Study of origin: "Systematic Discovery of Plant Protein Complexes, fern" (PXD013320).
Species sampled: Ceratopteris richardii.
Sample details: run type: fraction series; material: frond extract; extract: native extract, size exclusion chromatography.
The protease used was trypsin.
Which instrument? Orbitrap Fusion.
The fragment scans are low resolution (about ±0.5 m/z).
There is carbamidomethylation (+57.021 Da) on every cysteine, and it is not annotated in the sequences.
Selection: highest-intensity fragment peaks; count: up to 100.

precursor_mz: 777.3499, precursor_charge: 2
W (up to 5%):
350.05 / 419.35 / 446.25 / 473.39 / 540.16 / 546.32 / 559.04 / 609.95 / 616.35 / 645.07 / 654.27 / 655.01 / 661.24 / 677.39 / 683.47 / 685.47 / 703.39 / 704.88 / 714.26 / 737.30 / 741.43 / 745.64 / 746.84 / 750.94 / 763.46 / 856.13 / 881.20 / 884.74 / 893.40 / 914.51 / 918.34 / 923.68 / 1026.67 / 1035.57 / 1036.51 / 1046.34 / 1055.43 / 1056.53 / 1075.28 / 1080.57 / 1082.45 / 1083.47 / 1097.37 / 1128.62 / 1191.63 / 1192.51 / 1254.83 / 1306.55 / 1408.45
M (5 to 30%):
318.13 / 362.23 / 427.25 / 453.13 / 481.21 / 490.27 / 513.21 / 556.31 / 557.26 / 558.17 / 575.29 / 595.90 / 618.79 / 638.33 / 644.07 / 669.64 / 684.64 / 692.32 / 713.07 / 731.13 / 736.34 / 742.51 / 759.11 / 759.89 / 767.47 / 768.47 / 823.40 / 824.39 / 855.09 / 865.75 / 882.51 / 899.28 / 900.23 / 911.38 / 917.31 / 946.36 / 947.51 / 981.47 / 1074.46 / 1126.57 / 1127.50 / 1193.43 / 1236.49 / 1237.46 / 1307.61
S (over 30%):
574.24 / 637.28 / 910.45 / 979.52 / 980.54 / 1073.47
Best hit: MDAYYSSVFQNTK - secure
Modified residues: none; Calculated monoisotopic mass: 1552.6868 Da; Mass error: -1.0 ppm; Intensity explained: 37%; Cleavages seen: 10 of 12; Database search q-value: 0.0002; Protein's organism: Ceratopteris richardii; Neutral mass: 1552.685 Da; Residues the ladder does not order: M1-D2, T12-K13
Annotated peaks: 318.13 -> b3; 362.23 -> y3; 453.13 -> a4; 481.21 -> b4; 490.27 -> y4; 618.79 -> y10(2+); 637.28 -> y5; 638.33 -> y5 M+1; 644.07 -> b5; 645.07 -> b5 M+1; 731.13 -> b6; 736.34 -> y6; 737.30 -> y6 M+1; 768.47 -> prec-H2O(2+); 823.40 -> y7; 824.39 -> y7 M+1; 893.40 -> y8-NH3; 899.28 -> b8-H2O; 910.45 -> y8; 911.38 -> y8 M+1; 917.31 -> b8; 918.34 -> b8 M+1; 1046.34 -> b9-H2O; 1055.43 -> y9-H2O; 1056.53 -> y9-NH3; 1073.47 -> y9; 1074.46 -> y9 M+1; 1192.51 -> b10; 1236.49 -> y10; 1237.46 -> y10 M+1; 1306.55 -> b11; 1307.61 -> y11